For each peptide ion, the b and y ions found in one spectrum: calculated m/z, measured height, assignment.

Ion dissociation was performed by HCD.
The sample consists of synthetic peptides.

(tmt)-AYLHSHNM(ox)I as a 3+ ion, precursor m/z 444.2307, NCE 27
132.102 7 y1
279.137 8 y2
301.207 3 b1
357.710 15 b4^2+
377.669 5 y6^2+
393.180 4 y3
464.271 23 b2
469.756 32 b6^2+
526.777 100 b7^2+
577.355 21 b3
600.295 46 b8^2+
617.271 10 y5
714.414 7 b4
754.330 5 y6
801.446 7 b5

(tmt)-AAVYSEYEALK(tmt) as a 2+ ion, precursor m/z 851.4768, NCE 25
301.207 41 b1
372.244 61 b2
376.276 83 y1
471.313 100 b3
489.360 30 y2
560.397 53 y3
634.376 46 b4
689.440 20 y4
721.408 18 b5
850.451 34 b6
981.545 12 y6
1013.514 14 b7
1068.578 31 y7
1142.557 22 b8
1213.594 15 b9
1231.641 30 y8
1326.678 13 b10
1330.709 10 y9
1401.746 10 y10

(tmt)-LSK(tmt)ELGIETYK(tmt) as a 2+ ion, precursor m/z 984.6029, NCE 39
343.254 70 b1
376.276 100 y1
430.286 26 b2
539.339 41 y2
543.850 16 b6^2+
600.392 7 b7^2+
640.387 47 y3
664.913 12 b8^2+
769.429 29 y4
787.544 42 b3
882.513 9 y5
916.587 93 b4
939.535 32 y6
1029.671 32 b5
1052.619 17 y7
1086.692 59 b6
1181.661 13 y8
1199.776 31 b7
1328.819 27 b8
1429.867 7 b9
1592.930 7 b10

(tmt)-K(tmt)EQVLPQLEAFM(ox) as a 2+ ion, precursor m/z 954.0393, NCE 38
166.053 100 y1
313.122 76 y2
384.159 9 y3
513.201 2 y4
577.371 21 b6^2+
587.428 21 b1
641.400 100 b7^2+
697.942 28 b8^2+
716.471 21 b2
762.464 36 b9^2+
797.982 10 b10^2+
844.529 47 b3
851.397 3 y7
943.598 65 b4
1056.682 78 b5
1281.793 9 b7
1394.877 2 b8
1523.920 2 b9

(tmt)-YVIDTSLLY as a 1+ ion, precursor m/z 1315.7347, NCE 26
393.234 8 b1
492.302 18 b2
605.386 21 b3
720.413 50 b4
821.461 23 b5
908.493 37 b6
1021.577 69 b7
1134.661 100 b8

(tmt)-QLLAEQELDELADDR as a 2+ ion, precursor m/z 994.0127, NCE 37
175.119 60 y1
290.146 100 y2
358.229 84 b1
405.173 7 y3
471.313 60 b2
476.210 6 y4
584.397 51 b3
589.294 18 y5
655.434 32 b4
718.337 55 y6
784.477 30 b5
833.364 8 y7
912.535 16 b6
946.448 13 y8
1041.578 22 b7
1075.490 7 y9
1154.662 7 b8
1203.549 12 y10
1269.689 19 b9
1332.591 12 y11
1398.731 10 b10
1403.629 25 y12
1511.815 3 b11
1516.713 18 y13
1582.853 3 b12
1629.797 15 y14
1697.880 6 b13
1812.906 5 b14

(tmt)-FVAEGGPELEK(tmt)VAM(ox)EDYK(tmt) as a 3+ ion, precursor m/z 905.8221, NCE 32
376.276 20 y1
377.239 60 b1
476.307 50 b2
539.339 100 y2
547.344 30 b3
654.366 20 y3
676.387 40 b4
729.407 20 y8^2+
733.408 10 b5
783.409 10 y4
790.430 20 b6
808.458 50 b11^2+
850.471 10 y10^2+
857.993 50 b12^2+
893.511 30 b13^2+
1001.481 10 y6
1016.525 10 b8
1020.540 10 y14^2+
1089.064 40 b16^2+
1120.580 20 y16^2+
1170.114 10 y17^2+
1170.595 10 b17^2+

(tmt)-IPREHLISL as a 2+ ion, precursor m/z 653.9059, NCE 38
110.071 18 imm H
132.102 3 y1
219.134 13 y2
332.218 2 y3
343.254 47 b1
363.229 8 b4^2+
431.758 50 b5^2+
488.301 100 b6^2+
544.843 74 b7^2+
582.361 5 y5
588.359 26 b8^2+
596.408 2 b3
725.451 5 b4
862.510 10 b5
964.557 64 y8
975.594 9 b6

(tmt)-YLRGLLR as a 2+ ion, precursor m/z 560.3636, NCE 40
175.119 100 y1
288.203 4 y2
360.224 5 b4^2+
364.250 2 y6^2+
393.234 23 b1
401.287 3 y3
416.766 6 b5^2+
458.309 20 y4
473.308 9 b6^2+
506.318 14 b2
614.410 2 y5
662.419 5 b3
719.440 4 b4
727.494 2 y6
832.524 9 b5

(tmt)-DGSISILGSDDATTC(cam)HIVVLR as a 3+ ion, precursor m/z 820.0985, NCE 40
175.119 55 y1
288.203 14 y2
345.197 22 b1
368.745 9 y6^2+
387.271 14 y3
486.340 21 y4
489.251 38 b3
599.424 23 y5
602.335 42 b4
689.367 100 b5
736.483 17 y6
802.451 49 b6
896.513 18 y7
915.535 21 b7
972.556 13 b8
997.561 23 y8
1098.609 18 y9
1169.646 11 y10
1289.642 7 b11
1543.753 7 y14

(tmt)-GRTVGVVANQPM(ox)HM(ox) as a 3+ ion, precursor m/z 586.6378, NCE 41
166.053 9 y1
222.150 2 b2^2+
272.674 2 b3^2+
303.112 23 y2
350.719 5 b5^2+
400.253 12 b6^2+
449.787 35 b7^2+
485.306 37 b8^2+
542.327 67 b9^2+
547.200 3 y4
606.357 100 b10^2+
654.883 10 b11^2+
700.430 1 b5
728.401 4 b12^2+
799.499 5 b6
898.567 3 b7
969.604 4 b8
1083.647 9 b9
1211.706 4 b10